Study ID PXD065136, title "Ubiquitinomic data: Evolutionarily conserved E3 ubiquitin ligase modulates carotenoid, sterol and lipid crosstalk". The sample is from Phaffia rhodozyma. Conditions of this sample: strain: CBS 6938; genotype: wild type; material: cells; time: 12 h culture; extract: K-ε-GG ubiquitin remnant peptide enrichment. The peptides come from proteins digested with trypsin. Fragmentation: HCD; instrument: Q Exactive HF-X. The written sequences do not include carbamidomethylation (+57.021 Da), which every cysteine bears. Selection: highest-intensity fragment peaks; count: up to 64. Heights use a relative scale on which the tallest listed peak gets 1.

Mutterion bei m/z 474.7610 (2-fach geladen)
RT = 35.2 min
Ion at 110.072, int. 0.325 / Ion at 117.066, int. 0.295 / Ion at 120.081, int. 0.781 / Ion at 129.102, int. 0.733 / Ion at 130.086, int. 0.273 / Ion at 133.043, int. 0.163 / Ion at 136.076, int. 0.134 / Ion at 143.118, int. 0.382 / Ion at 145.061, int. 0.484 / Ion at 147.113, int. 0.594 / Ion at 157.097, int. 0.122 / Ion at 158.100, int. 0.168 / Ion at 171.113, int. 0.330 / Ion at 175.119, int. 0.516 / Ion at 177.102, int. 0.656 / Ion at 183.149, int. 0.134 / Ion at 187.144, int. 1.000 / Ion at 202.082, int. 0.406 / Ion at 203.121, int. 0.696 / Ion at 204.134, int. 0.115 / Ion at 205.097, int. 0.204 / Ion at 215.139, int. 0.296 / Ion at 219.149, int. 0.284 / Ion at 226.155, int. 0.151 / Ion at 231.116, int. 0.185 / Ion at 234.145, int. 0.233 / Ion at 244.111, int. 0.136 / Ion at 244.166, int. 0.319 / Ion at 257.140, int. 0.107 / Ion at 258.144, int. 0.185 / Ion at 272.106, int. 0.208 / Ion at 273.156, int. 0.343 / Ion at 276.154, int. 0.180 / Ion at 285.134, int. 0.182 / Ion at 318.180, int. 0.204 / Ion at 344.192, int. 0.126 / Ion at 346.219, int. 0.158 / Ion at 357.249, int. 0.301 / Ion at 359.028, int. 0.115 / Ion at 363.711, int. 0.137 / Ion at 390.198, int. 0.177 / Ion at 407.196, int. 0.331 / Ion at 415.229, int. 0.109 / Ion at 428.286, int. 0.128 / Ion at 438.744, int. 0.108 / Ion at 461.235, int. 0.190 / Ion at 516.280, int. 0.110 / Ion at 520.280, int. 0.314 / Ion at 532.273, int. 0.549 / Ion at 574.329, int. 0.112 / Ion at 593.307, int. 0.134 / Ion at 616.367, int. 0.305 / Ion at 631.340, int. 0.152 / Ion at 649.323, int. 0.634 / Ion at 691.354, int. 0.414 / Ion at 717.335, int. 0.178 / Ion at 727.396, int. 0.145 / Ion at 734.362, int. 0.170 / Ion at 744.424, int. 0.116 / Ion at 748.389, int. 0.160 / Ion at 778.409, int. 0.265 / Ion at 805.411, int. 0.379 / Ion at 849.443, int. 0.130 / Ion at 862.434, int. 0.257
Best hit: VAFVAAGEGK 99%
Elemental formula: C43H69N11O13 | Theoretical neutral mass: 947.5076 Da | Matched intensity: 27% | Backbone bonds with an ion: 8 of 9 | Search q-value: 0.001 | From protein: 6-phosphogluconolactonase (A0A0F7SP45) | Taxon: Phaffia rhodozyma | Measured neutral mass: 947.507 Da
Peaks accounted for:
147.113 y1
204.134 y2
390.198 y4
461.235 y5
532.273 y6
631.340 y7
778.409 y8
849.443 y9
171.113 b2
318.180 b3
129.102 y1-H2O
130.086 y1-NH3
143.118 a2
120.081 imm F